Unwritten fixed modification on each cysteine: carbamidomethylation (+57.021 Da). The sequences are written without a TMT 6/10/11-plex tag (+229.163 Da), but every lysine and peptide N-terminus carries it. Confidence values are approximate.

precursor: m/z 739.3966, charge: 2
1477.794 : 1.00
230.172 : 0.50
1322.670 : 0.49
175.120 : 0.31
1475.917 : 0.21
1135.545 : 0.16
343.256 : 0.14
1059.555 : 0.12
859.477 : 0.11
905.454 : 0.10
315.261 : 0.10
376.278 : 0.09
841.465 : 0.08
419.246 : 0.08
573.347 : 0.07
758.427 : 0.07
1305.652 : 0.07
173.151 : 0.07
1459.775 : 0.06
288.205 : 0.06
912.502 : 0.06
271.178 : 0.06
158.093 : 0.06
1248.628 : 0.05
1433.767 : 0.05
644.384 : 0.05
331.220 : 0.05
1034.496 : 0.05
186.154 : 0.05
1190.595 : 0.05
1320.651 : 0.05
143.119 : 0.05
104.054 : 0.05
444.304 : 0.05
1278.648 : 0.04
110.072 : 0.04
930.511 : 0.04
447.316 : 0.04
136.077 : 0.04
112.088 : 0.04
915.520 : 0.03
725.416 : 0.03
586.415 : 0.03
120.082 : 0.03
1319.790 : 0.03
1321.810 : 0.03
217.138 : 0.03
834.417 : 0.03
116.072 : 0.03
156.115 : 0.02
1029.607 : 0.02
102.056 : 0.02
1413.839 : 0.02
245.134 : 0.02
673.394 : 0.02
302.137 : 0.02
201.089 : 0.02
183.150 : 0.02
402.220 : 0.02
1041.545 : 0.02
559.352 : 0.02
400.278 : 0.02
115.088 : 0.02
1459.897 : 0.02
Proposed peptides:
#1 LTEANTAEMLR (very strong, 99%)
PTMs: only the fixed ones | Chemical formula: C59[13C]4H109N16[15N]O21S | Theoretical neutral mass: 1476.7809 Da | Error: -1.5 ppm | Intensity explained: 64% | Stretches of unproven order: none
Fragment annotation: 1477.794: p | 230.172: tag ion | 175.120: y1 | 1135.545: y10 | 343.256: b1 | 1059.555: b8 | 859.477: b6 | 905.454: y8 | 315.261: a1 | 841.465: b6-H2O | 419.246: y3 | 573.347: b3 | 758.427: b5 | 288.205: y2 | 912.502: b7-H2O | 271.178: y2-NH3 | 158.093: y1-NH3 | 644.384: b4 | 1034.496: y9 | 1190.595: b9 | 104.054: imm. M | 444.304: b2 | 930.511: b7 | 112.088: imm. R-NH3 | 834.417: y7 | 102.056: imm. E | 302.137: internal TEA | 402.220: y3-NH3 | 1041.545: b8-H2O

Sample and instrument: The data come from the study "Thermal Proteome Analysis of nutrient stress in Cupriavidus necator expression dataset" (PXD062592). Sample organism: Cupriavidus necator H16. Conditions of this sample: strain: H16; material: cells. Enzyme used for proteolysis: trypsin. The peptides were measured on Q Exactive. These are deconvoluted peaks, so an ion of higher charge, the precursor included, can appear at its 1+ m/z.